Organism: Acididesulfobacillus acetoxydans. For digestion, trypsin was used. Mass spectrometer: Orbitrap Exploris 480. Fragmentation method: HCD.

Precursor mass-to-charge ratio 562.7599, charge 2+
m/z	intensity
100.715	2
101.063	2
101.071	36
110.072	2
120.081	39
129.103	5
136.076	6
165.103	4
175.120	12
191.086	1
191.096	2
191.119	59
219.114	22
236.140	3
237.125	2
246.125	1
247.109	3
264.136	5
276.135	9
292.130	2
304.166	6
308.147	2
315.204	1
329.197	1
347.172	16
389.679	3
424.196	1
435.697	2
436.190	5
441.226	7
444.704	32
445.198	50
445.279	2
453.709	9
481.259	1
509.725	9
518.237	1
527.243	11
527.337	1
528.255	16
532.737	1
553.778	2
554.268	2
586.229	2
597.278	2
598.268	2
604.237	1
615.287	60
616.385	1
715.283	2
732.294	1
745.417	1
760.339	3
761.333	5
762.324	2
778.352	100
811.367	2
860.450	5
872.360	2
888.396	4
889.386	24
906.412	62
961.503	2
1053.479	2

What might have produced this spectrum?
AFQYSSHER
Match confidence: high

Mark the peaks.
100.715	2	?
101.063	2	?
101.071	36	Q immonium
110.072	2	H immonium
120.081	39	F immonium
129.103	5	?
136.076	6	Y immonium
165.103	4	?
175.120	12	y1
191.086	1	?
191.096	2	?
191.119	59	a2
219.114	22	b2
236.140	3	?
237.125	2	?
246.125	1	?
247.109	3	?
264.136	5	int QY-28
276.135	9	int FQ
292.130	2	int QY
304.166	6	y2
308.147	2	y5^2
315.204	1	?
329.197	1	?
347.172	16	b3
389.679	3	y6^2
424.196	1	y3-17
435.697	2	?
436.190	5	?
441.226	7	y3
444.704	32	y7-18^2
445.198	50	y7-17^2
445.279	2	?
453.709	9	y7^2
481.259	1	?
509.725	9	?
518.237	1	y8-18^2
527.243	11	y8^2
527.337	1	?
528.255	16	y4
532.737	1	?
553.778	2	?
554.268	2	?
586.229	2	?
597.278	2	?
598.268	2	?
604.237	1	?
615.287	60	y5
616.385	1	?
715.283	2	?
732.294	1	?
745.417	1	?
760.339	3	y6-18
761.333	5	?
762.324	2	?
778.352	100	y6
811.367	2	?
860.450	5	?
872.360	2	?
888.396	4	y7-18
889.386	24	y7-17
906.412	62	y7
961.503	2	?
1053.479	2	y8

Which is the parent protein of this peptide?
PrkA serine protein kinase C-terminal domain (DEACI_1900, A0A8S0XBH5), residues 560 to 568.

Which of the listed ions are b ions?
b2 and b3.